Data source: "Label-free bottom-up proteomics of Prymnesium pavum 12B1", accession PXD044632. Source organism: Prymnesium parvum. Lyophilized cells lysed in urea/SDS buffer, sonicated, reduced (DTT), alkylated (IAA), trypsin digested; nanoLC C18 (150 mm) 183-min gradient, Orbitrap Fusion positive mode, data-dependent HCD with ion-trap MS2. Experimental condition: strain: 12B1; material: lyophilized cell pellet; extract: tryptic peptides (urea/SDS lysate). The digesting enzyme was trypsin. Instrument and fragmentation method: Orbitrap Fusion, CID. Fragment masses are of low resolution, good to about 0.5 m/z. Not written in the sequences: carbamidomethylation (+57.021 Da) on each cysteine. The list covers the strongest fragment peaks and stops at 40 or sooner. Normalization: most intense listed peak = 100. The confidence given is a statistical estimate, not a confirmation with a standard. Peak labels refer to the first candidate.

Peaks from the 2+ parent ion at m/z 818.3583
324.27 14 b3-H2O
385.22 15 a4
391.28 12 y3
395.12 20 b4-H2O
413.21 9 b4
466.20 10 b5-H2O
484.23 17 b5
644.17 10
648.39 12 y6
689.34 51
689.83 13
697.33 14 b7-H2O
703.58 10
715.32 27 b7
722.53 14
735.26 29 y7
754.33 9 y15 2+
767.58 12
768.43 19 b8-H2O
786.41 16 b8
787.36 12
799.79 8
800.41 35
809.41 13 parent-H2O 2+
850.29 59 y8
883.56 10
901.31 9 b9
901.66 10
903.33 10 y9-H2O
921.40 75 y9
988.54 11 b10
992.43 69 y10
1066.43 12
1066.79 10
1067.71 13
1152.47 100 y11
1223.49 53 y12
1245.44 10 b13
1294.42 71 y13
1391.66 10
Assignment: ELVAACAADSDAADEK (confidence 99%)
Modified residues: only the fixed ones | Calculated monoisotopic mass: 1634.7094 Da | Mass error: -4.5 ppm | Explained intensity: 75% | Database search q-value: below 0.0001 | Protein: Serine--tRNA ligase (AB1Y20_013213, A0AB34IL21) | Residues: 129-144 | Order not shown by the fragments: L2-V3, D11-A13, D14-K16